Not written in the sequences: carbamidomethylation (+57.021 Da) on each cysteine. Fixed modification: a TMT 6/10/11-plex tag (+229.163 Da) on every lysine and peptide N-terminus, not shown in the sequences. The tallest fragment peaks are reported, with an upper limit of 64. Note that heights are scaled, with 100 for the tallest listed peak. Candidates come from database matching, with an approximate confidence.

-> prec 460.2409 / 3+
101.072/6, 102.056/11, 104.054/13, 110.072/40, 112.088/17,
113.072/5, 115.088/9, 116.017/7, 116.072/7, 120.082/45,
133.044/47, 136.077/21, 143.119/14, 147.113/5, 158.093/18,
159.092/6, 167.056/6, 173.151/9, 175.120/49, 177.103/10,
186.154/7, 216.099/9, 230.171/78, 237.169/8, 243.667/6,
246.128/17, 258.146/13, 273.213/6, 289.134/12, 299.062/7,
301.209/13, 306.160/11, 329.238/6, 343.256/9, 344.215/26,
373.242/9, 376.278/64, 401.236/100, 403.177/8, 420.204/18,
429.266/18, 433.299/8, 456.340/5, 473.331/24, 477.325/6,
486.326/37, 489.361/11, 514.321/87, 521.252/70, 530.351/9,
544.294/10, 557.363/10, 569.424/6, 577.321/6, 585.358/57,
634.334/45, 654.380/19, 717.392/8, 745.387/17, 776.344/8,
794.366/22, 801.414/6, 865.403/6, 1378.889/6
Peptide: NGLACLTNMR
Match confidence: high
Chemical formula: C53[13C]4H100N17[15N]O17S2 | Monoisotopic mass: 1377.7060 Da | Intensity explained: 61% | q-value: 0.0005 | Source protein: Succinate dehydrogenase iron-sulfur subunit (sdhB, Q0K8G0) | Residues: 70-79
Interpreted peaks: 104.054 [M immonium], 112.088 [R-NH3 immonium], 133.044 [C(cam) immonium], 158.093 [y1-NH3], 175.120 [y1], 216.099 [int(TN)], 230.171 [cleaved tag], 289.134 [y2-NH3], 306.160 [y2], 344.215 [b1], 373.242 [a2], 401.236 [b2], 403.177 [y3-NH3], 420.204 [y3], 486.326 [a3], 514.321 [b3], 521.252 [y4], 557.363 [a4], 585.358 [b4], 634.334 [y5], 717.392 [a5], 745.387 [b5], 794.366 [y6], 865.403 [y7]

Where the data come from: Sample from Cupriavidus necator H16. Sample details: strain: H16; material: cells. The peptides come from proteins digested with trypsin. The instrument in this experiment was Q Exactive. Fragment m/z values are singly charged equivalents where a charge could be assigned, and as recorded otherwise.